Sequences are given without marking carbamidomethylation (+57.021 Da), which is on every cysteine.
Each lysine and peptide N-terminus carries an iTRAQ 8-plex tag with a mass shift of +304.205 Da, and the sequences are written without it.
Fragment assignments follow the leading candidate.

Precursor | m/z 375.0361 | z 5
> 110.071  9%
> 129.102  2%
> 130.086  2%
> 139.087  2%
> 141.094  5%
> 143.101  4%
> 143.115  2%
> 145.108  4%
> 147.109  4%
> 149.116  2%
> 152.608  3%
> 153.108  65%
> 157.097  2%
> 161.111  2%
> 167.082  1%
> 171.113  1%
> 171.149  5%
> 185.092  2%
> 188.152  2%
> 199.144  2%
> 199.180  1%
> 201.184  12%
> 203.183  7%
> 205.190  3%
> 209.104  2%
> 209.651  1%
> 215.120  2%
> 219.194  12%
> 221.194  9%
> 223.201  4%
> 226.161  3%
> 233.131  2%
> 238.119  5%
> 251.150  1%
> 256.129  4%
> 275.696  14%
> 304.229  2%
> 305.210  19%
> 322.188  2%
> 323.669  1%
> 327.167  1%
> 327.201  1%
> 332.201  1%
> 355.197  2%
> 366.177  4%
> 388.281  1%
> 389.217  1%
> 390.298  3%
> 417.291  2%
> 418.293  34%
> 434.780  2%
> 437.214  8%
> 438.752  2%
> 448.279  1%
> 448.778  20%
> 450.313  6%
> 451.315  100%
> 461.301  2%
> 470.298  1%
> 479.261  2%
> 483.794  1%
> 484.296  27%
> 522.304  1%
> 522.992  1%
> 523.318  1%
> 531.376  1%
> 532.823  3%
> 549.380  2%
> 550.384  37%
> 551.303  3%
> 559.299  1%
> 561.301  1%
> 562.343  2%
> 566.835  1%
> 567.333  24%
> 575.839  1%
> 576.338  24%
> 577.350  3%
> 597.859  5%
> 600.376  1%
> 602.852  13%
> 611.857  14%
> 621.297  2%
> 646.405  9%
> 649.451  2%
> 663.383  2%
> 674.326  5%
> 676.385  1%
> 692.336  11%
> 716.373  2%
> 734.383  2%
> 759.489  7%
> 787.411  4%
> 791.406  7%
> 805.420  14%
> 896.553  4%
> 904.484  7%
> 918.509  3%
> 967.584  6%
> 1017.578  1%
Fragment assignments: 451.315 -> y1; 226.161 -> y1^2+; 550.384 -> y2; 275.696 -> y2^2+; 649.451 -> y3; 418.293 -> b1; 531.376 -> b2; 646.405 -> b3; 759.489 -> b4; 896.553 -> b5; 448.778 -> b5^2+; 967.584 -> b6; 484.296 -> b6^2+; 532.823 -> b7^2+; 576.338 -> b8^2+; 611.857 -> b9^2+; 567.333 -> b8-H2O^2+; 602.852 -> b9-H2O^2+; 390.298 -> a1; 157.097 -> int(PS-CO); 167.082 -> int(PS-H2O); 171.113 -> int(AV); 171.149 -> int(VV-CO); 185.092 -> int(PS); 199.144 -> int(VV); 209.104 -> int(HA); 238.119 -> int(APS-H2O); 251.150 -> int(LH); 256.129 -> int(APS); 322.188 -> int(LHA); 327.167 -> int(APSA); 355.197 -> int(PSAV); 366.177 -> int(DLH); 437.214 -> int(DLHA); 479.261 -> int(IDLH); 110.071 -> imm. H; 305.210 -> whole tag
Ranking: {"LIDLHAPSAVVK": "99%"}
Calculated monoisotopic mass: 1870.1501 Da | Precursor mass error: -3.2 ppm | Protein: Small ribosomal subunit protein uS10 domain-containing protein (PTTT1_LOCUS33164, A0A8J9X5R5) | Residues the ladder does not order: none

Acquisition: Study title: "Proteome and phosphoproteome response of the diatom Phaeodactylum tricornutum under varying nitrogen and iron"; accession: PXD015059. The biological material was derived from Phaeodactylum tricornutum. Experimental condition: material: cells. Enzyme: trypsin. The data come from LTQ Orbitrap Velos.